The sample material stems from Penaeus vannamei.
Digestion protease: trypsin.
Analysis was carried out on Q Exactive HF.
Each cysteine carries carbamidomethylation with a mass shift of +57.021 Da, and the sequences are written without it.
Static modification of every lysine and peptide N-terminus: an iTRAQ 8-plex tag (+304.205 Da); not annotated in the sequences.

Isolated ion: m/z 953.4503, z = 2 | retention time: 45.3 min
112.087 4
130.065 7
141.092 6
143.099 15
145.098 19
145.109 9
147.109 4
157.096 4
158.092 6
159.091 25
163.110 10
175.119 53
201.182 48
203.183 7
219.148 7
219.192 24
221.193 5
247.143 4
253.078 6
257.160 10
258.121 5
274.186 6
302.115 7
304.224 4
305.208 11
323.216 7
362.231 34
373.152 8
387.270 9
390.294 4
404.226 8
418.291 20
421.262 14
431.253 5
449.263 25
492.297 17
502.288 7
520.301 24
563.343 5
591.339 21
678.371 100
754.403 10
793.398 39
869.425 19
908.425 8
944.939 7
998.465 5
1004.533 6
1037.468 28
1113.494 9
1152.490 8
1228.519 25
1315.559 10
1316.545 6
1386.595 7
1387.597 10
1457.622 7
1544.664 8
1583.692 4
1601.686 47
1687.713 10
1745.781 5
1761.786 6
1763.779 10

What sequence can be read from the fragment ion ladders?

The precursor sits at m/z 953.4503 with charge 2+, so the neutral mass is 1904.886 Da.

The y ladder begins at 19.018 (water plus a proton) and is read from the C-terminus:
y1 175.119: +156.101 = R
y2 274.186: +99.067 = V
y3 421.262: +147.076 = F
y4 492.297: +71.035 = A
y5 678.371: +186.074 = W
y6 793.398: +115.027 = D
y7 908.425: +115.027 = D
y8 1037.468: +129.043 = E
y9 1152.490: +115.022 = D
y10 1315.559: +163.069 = Y
y11 1386.595: +71.036 = A
y12 1457.622: +71.027 = A
y13 1544.664: +87.042 = S
Last y ion to MH+: 361.23 = G with the terminal +304.21

Beginning at a proton (1.007), read the b ions from the N-terminus:
b1 362.231: +361.224 = G with the terminal +304.21
b2 449.263: +87.032 = S
b3 520.301: +71.038 = A
b4 591.339: +71.038 = A
b5 754.403: +163.064 = Y
b6 869.425: +115.022 = D
b7 998.465: +129.040 = E
b8 1113.494: +115.029 = D
b9 1228.519: +115.025 = D

GSAAYDEDDWAFVR, calculated mass 1904.885 Da, is the peptide that was matched.

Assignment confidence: very high, 99%
Peak annotations:
* 678.371 = y5
* 175.119 = y1
* 793.398 = y6
* 362.231 = b1
* 1037.468 = y8
* 159.091 = imm W
* 449.263 = b2
* 1228.519 = b9
* 520.301 = b3
* 591.339 = b4
* 869.425 = b6
* 492.297 = y4
* 421.262 = y3
* 1315.559 = y10
* 257.160 = y2-NH3
* 754.403 = b5
* 1387.597 = y11 isotope
* 1113.494 = b8
* 1544.664 = y13
* 404.226 = y3-NH3
* 1152.490 = y9
* 908.425 = y7
* 373.152 = internal DWA
* 1386.595 = y11
* 502.288 = b3-H2O
* 944.939 = precursor-NH3^2
* 219.148 = internal FV-CO
* 1457.622 = y12
* 302.115 = internal DW
* 158.092 = y1-NH3
* 274.186 = y2
* 431.253 = b2-H2O
* 998.465 = b7
* 258.121 = internal WA
* 563.343 = a4
* 247.143 = internal FV
* 112.087 = imm R-NH3